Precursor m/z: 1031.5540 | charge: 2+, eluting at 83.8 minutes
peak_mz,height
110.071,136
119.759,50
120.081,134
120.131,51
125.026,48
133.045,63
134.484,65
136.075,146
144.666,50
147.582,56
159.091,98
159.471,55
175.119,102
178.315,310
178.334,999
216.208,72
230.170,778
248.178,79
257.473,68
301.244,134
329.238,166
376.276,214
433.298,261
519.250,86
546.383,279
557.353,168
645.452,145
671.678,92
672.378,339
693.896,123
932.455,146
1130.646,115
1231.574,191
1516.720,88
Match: (+229.16)-VLDDMEGNQWVLGK(+229.16)
Estimated probability: 99%
Theoretical neutral mass: 2061.0971 Da; Precursor mass error: -1.7 ppm; Explained intensity: 53%; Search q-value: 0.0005; Protein: Serine/threonine-protein kinase VRK2 (VRK2, Q86Y07); Location: 20-33; Protein's organism: Homo sapiens; Measured neutral mass: 2061.093 Da
Fragment assignments:
376.276	y(1)+
433.298	y(2)+
546.383	y(3)+
645.452	y(4)+
1130.646	y(8)+
329.238	b(1)+
557.353	b(3)+
672.378	b(4)+
932.455	b(6)+
1231.574	b(9)+
1516.720	b(11)+
301.244	a(1)+
159.091	imm W
230.170	tag ion

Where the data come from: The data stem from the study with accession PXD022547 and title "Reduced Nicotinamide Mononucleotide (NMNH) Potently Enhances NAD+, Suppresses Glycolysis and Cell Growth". Taxon: Homo sapiens. Digest: trypsin. These are HCD spectra acquired on Orbitrap Fusion Lumos.